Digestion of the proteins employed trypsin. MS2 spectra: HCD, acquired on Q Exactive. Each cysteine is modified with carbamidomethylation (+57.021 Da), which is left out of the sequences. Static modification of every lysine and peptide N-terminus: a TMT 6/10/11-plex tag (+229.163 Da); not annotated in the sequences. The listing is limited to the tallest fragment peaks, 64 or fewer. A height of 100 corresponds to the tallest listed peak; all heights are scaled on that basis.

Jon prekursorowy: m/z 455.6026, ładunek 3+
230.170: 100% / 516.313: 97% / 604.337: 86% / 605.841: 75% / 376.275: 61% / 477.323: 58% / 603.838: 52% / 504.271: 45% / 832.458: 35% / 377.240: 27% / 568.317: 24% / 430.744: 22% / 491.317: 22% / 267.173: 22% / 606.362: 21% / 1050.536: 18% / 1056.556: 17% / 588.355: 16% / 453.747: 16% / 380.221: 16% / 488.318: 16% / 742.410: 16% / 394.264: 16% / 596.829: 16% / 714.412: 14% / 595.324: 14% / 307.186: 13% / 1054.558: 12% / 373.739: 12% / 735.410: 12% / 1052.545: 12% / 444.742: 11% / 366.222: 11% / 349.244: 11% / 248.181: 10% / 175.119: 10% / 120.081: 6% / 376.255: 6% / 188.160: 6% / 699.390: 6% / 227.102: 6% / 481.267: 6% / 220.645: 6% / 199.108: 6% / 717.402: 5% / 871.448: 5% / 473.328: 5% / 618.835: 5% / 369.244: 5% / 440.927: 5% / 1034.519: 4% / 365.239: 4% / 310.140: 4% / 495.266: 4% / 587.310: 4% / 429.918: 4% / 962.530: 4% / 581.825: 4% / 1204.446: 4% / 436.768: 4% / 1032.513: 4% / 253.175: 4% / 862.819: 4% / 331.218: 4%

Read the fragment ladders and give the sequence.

The precursor at m/z 455.6026 with charge 3+ has a neutral mass of 1363.786 Da.

Here is the y series, read from the C-terminus and starting from water plus a proton (19.018):
y1 376.275: +357.257 = K(+229.16)
y2 477.323: +101.048 = T
y3 606.362: +129.039 = E
y4 735.410: +129.048 = E
y5 832.458: +97.048 = P
Subtracting the last y ion from MH+: 532.34 = a gap that may be F + R, after taking off the terminal +229.16 (this step gives no order)

These steps get as far as (532.34 Da)PEETK, leaving the gaps open.

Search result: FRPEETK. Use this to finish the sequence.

[TMT6plex]-FR accounts for the 532.34 gap (calc. 532.332).
Whole peptide: calculated 1363.787 Da, measured 1363.786.

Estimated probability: 0.99
Ions assigned: {"imm F": 120.081, "cleaved tag": 230.170, "b2++": 267.173, "b3-NH3++": 307.186, "a1": 349.244, "y1": 376.275, "b1": 377.240, "b4++": 380.221, "b5++": 444.742, "y2": 477.323, "b6++": 495.266, "b2-NH3": 516.313, "y3-H2O": 588.355, "y3": 606.362, "y4-H2O": 717.402, "y4": 735.410, "b4-NH3": 742.410, "y5": 832.458, "b5-NH3": 871.448}